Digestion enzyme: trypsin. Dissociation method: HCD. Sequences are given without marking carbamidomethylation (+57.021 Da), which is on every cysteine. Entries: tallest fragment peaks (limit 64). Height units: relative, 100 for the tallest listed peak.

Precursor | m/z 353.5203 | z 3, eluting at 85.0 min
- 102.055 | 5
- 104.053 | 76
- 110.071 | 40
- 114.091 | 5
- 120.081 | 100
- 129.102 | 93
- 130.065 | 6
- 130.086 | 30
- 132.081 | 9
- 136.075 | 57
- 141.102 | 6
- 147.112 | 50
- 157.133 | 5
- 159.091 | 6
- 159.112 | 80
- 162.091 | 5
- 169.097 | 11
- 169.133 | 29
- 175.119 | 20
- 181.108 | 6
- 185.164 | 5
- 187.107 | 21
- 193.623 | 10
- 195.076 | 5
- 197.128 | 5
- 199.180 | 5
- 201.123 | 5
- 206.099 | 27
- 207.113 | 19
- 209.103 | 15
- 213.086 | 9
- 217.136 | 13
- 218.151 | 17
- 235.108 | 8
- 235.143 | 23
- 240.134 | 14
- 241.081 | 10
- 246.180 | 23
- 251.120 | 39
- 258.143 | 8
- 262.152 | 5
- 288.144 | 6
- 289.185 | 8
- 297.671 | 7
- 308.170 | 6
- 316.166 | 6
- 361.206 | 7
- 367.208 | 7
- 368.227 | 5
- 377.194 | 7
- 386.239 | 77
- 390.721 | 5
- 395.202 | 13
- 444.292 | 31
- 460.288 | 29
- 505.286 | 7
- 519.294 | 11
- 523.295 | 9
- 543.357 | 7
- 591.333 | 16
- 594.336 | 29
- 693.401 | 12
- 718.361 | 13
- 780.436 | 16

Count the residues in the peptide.
Peptide length = 10 residues.

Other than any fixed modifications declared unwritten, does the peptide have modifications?
Modifications to report: none.

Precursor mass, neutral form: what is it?
The m/z less the proton mass (1.00728), all multiplied by 3, is 1057.539 Da.

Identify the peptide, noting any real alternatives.
MFSVAHPAAK - confident, 99%

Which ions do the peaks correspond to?
147.11 [y1 +K], 218.15 [y2 +A], 289.19 [y3 +A], 386.24 [y4 +P], 193.62 [y4++], 523.30 [y5 +H], 262.15 [y5++], 594.34 [y6 +A], 297.67 [y6++], 693.40 [y7 +V], 780.44 [y8 +S], 390.72 [y8++], 129.10 [y1-H2O], 130.09 [y1-NH3], 201.12 [y2-NH3], 368.23 [y4-H2O], 251.12 [a2], 141.10 [int. PA-CO], 159.11 [int. SV-CO], 169.10 [int. PA], 181.11 [int. AH-CO], 187.11 [int. SV], 207.11 [int. FS-CO], 209.10 [int. AH], 235.11 [int. FS], 240.13 [int. PAA], 258.14 [int. SVA], 308.17 [int. VAH], 377.19 [int. AHPA], 395.20 [int. SVAH], 104.05 [imm. M], 110.07 [imm. H], 120.08 [imm. F]

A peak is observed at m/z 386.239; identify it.
The peak at m/z 386.239 comes from y4, that is, the last 4 residues (PAAK), charge 1+.

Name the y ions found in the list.
y1, y2, y3, y4, y5, y6, y7 and y8.